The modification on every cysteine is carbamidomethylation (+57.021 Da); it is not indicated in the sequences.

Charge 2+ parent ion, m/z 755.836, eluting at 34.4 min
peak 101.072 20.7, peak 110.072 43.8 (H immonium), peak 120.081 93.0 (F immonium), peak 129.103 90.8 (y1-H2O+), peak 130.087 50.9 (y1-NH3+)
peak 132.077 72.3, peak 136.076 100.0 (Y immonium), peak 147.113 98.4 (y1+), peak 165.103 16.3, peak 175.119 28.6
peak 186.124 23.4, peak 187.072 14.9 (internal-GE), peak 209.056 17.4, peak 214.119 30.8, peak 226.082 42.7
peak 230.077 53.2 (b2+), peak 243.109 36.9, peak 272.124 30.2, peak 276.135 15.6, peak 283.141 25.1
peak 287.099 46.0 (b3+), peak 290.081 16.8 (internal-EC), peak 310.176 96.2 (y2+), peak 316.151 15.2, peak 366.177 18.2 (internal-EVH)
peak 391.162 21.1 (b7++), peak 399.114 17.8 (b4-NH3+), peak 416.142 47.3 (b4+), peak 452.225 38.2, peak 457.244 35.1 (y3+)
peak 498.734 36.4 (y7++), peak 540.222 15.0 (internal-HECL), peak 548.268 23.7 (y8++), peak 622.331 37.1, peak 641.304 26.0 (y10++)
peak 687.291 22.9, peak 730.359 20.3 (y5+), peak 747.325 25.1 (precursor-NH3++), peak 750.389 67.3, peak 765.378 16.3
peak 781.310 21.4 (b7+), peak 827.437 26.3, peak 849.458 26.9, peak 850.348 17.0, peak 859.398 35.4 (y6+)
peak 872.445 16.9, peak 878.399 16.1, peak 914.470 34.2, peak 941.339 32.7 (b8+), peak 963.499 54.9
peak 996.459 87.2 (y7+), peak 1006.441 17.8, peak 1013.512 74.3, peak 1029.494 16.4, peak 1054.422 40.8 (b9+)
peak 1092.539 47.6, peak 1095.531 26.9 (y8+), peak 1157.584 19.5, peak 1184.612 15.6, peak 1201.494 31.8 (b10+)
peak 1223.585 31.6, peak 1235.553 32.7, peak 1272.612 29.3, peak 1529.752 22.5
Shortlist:
1. DNGEVHECLFYK (99%)
Modifications: only the fixed ones | Elemental formula: C66H95N17O22S | Theoretical neutral mass: 1509.6558 Da | Neutral mass: 1509.657 Da
Probable second peptide in the scan: NQPGQTISAVDKDSPAEQGGLR/3 at m/z 756.71, with 175.119: y1+, 243.109: b2+, 827.437: y8+, 914.470: y9+, 1029.494: y10+, 1157.584: y11+, 1272.612: y12+, 1529.752: y15+

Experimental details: Sample from Actinia fragacea. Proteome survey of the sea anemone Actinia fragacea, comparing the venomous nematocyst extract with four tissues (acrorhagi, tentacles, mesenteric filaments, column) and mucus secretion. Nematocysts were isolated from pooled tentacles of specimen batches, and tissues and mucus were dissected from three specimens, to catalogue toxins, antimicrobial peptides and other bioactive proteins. Sample details: extract: SDT buffer protein extract, trypsin digest. Enzyme: trypsin. How were the spectra acquired? On Q Exactive HF, using HCD.